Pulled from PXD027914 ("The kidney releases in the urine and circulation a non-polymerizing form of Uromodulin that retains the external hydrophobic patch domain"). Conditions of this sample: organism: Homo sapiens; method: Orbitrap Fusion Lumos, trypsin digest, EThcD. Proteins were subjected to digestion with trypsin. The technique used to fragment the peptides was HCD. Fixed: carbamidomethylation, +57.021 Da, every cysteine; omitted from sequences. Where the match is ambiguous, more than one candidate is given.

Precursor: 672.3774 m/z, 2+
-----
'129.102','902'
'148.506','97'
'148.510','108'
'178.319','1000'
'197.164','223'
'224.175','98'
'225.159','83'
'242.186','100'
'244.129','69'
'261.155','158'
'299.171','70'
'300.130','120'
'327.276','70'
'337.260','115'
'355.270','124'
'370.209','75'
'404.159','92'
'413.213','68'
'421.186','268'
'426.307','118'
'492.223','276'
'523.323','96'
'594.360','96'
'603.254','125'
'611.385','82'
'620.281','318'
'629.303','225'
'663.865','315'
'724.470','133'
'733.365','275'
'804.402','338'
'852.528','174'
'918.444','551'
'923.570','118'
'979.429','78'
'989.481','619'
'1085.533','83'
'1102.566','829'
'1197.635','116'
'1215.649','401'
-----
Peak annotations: 261.16 y2 +NK, 421.19 y3 +C, 492.22 y4 +A, 620.28 y5 +Q, 733.37 y6 +I, 804.40 y7 +A, 918.44 y8 +N, 989.48 y9 +A, 1102.57 y10 +L, 1215.65 y11 +L, 242.19 b2 +KL, 355.27 b3 +L, 426.31 b4 +A, 611.39 b6 +NA, 724.47 b7 +I, 852.53 b8 +Q, 923.57 b9 +A, 1197.64 b11 +CN, 129.10 y1-H2O, 244.13 y2-NH3, 404.16 y3-NH3, 603.25 y5-NH3, 1085.53 y10-NH3, 224.18 b2-H2O, 225.16 b2-NH3, 337.26 b3-H2O, 523.32 b5-NH3, 594.36 b6-NH3, 327.28 a3, 663.87 parent-NH3++, 299.17 LAN internal, 370.21 LANA internal
Leading candidate: KLLANAIQACNK (0.99)
Modified residues: only the fixed ones
Chemical formula: C57H102N18O17S
Calculated mass: 1342.7391 Da
Explained intensity: 79%
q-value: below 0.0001